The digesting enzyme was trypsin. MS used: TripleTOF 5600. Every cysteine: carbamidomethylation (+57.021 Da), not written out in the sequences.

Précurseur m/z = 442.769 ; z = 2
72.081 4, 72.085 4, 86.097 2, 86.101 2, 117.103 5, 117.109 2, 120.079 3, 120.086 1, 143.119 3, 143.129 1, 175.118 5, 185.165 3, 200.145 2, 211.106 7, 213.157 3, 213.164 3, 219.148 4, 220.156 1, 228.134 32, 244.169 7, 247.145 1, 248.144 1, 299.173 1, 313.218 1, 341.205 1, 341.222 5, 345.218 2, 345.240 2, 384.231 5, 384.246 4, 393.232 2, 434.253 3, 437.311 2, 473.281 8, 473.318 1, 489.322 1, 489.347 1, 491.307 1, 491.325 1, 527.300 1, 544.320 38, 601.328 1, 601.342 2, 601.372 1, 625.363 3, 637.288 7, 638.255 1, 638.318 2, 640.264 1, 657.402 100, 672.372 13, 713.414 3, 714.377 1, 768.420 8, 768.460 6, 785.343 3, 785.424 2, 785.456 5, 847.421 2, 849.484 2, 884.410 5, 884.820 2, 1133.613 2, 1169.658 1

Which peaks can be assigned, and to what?
m/z 175.118: y1 +R
m/z 345.218: y3 +VA
m/z 473.281: y4 +Q
m/z 544.320: y5 +A
m/z 657.402: y6 +I
m/z 785.456: y7 +Q
m/z 393.232: y7 2+
m/z 228.134: b2 +VQ
m/z 341.222: b3 +I
m/z 527.300: y5-NH3
m/z 211.106: b2-NH3
m/z 313.218: a3
m/z 434.253: prec-NH3 2+
m/z 72.081: Imm-V
m/z 86.097: Imm-L/I

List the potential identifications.
VQIAQVAR
Estimated probability: 99%

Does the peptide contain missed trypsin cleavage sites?
None.

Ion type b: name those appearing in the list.
b2 and b3.

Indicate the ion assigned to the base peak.
m/z 657.402: y6, the last 6 residues (IAQVAR), charge 1+.

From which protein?
Uncharacterized protein (SGL43_07424, A0ABN8VL87), residues 71 to 78.